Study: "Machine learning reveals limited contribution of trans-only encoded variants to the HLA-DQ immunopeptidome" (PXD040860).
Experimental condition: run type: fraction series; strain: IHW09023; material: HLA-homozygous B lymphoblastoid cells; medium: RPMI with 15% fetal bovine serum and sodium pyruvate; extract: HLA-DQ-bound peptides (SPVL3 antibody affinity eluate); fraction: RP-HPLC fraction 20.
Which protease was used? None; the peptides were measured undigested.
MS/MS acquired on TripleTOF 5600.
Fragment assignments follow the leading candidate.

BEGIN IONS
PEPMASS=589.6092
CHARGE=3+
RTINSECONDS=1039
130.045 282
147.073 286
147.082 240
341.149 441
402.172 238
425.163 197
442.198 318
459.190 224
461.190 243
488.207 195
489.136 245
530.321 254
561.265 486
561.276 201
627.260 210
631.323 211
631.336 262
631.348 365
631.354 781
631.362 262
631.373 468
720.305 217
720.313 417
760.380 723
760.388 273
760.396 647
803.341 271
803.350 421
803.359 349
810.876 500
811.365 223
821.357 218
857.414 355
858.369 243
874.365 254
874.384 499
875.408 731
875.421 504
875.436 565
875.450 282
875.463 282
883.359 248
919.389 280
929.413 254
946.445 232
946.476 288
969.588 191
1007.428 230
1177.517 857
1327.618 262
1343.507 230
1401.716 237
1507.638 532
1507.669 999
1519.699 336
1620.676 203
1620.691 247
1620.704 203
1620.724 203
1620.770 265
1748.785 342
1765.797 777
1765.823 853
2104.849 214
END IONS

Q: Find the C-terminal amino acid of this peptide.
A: Glutamine (Q)

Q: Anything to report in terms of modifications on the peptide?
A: Nope.

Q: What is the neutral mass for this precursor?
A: 1765.806 Da, the result of (m/z minus 1.00728) times 3.

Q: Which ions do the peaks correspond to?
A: 631.354: y5; 760.396: y6; 1507.638: b13; 875.421: y7; 810.876: b14++; 874.384: b8-H2O; 341.149: PDQ internal; 857.414: y7-H2O; 442.198: b4; 803.341: b7-H2O; 946.445: y8; 1007.428: b9; 821.357: b7; 720.305: b6; 1620.724: b14; 425.163: b4-NH3

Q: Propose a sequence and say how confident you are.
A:
1. TPDQFMTADETRNLQ (prob. 0.99)

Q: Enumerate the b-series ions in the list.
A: b4, b6, b7, b9, b13 and b14.